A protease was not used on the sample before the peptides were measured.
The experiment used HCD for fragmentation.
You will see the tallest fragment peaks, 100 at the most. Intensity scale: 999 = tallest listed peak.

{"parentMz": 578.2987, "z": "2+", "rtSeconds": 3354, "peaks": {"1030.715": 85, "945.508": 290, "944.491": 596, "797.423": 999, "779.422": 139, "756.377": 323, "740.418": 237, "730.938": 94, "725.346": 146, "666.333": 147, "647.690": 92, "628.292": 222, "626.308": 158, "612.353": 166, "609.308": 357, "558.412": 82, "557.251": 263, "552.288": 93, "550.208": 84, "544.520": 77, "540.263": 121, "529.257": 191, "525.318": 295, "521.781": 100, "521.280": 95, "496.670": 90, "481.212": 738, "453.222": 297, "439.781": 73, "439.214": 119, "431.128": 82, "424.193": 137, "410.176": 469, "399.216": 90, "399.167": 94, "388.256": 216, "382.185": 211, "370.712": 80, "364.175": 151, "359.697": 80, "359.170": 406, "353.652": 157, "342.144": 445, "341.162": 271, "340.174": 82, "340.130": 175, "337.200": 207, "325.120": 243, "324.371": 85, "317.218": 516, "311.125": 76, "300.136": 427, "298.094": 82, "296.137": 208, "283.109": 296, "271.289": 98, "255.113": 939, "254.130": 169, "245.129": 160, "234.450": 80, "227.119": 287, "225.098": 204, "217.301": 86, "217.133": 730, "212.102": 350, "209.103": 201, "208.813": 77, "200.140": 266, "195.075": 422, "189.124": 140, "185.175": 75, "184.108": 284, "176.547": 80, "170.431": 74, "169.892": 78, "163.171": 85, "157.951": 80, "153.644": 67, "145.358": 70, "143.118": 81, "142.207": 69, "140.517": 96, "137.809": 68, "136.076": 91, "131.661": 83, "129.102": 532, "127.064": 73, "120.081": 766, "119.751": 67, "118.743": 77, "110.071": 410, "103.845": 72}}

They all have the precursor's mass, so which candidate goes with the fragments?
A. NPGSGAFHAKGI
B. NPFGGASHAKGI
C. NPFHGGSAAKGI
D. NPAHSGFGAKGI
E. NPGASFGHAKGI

B

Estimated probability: 99%
Assigned peaks:
- 797.423: y9
- 120.081: immonium F
- 944.491: y10
- 317.218: y3
- 342.144: b3-17
- 195.075: b2-17
- 110.071: immonium H
- 359.170: b3
- 212.102: b2
- 525.318: y5
- 184.108: a2
- 341.162: b3-18
- 740.418: y8
- 388.256: y4
- 296.137: internal-ASH
- 337.200: internal-HAK
- 612.353: y6
- 189.124: y2
- 779.422: y9-18
- 521.781: y11^2 13C
- 521.280: y11^2
- 399.167: b4-17
- 399.216: y9^2
- 370.712: y8^2